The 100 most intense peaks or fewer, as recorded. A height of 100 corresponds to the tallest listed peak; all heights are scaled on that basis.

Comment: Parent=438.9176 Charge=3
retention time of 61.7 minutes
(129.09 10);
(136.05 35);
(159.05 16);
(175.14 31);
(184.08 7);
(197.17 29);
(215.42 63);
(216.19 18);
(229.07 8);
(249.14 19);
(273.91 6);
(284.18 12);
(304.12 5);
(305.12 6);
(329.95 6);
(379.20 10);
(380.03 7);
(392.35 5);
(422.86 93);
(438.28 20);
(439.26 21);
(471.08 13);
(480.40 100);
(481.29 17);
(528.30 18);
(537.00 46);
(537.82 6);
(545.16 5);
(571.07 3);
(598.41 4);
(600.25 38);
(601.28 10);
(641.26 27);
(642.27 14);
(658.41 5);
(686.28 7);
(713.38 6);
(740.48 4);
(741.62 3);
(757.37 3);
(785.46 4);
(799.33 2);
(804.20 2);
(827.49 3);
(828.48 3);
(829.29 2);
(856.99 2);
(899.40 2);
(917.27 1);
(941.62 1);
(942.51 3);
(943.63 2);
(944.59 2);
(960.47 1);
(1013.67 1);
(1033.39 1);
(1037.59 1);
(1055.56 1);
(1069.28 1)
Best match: ELIDSVLDRVR (firm, 99%)
Elemental formula: C56H99N17O19
Calculated monoisotopic mass: 1313.7303 Da
Share of listed intensity explained: 50%
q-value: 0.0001
Ions assigned:
  175.14 y1+
  215.42 a2+ or y3++
  329.95 y5++
  379.20 y6++
  422.86 y7++
  471.08 b4+
  480.40 y8++
  537.00 y9++
  545.16 y4+
  571.07 b10++
  658.41 y5+
  740.48 y6-NH3+
  757.37 y6+
  827.49 y7-NH3+
  942.51 y8-NH3+
  943.63 y8-NH3+ M+1

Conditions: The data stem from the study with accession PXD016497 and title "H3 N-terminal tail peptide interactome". The sample analysed here came from Xenopus laevis. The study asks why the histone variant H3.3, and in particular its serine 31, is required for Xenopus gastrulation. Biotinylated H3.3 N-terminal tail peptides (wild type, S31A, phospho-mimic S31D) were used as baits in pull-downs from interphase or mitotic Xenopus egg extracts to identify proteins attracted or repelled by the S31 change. Experimental condition: material: egg extract; extract: biotinylated H3.3 N-terminal tail peptide pull-down, streptavidin beads. enzyme=trypsin. Peptides were fragmented with HCD and the spectra were recorded on Orbitrap Fusion. Fragment m/z values are accurate only to about 0.5.